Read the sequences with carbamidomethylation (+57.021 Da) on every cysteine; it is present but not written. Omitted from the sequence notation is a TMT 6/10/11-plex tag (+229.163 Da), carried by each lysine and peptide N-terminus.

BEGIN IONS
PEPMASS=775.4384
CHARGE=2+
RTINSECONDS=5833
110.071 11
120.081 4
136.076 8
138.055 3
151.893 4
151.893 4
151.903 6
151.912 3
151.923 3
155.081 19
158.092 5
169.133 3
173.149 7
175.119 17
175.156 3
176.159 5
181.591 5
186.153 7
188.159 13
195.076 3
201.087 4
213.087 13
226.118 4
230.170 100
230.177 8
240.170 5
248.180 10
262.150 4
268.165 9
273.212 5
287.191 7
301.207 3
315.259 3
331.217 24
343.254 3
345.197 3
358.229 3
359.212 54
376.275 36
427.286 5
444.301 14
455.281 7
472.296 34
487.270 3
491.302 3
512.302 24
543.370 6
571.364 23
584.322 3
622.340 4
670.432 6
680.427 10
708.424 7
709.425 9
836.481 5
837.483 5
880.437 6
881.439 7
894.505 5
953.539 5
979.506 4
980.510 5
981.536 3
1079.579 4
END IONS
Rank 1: EIVVGSNMDK
Confidence in the match: 99%
Formula: C61[13C]8H118N14[15N]2O21S
Theoretical neutral mass: 1548.8587 Da
Matched intensity: 50%
Bonds covered: 7 of 9
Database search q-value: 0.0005
Neutral mass: 1548.862 Da
Fragment annotation: 230.170 tag ion | 331.217 a1 | 359.212 b1 | 376.275 y1 | 444.301 a2 | 472.296 b2 | 491.302 y2 | 543.370 a3 | 571.364 b3 | 622.340 y3 | 670.432 b4 | 880.437 y6 | 881.439 y6 isotope | 979.506 y7

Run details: Source organism: Sus scrofa domesticus. Recorded for this sample: material: lung tissue; tmt mix: control and hydrogen sulfide inhalation lung samples; fraction: fraction 4. Digested with trypsin. Acquired on Orbitrap Fusion Lumos with HCD.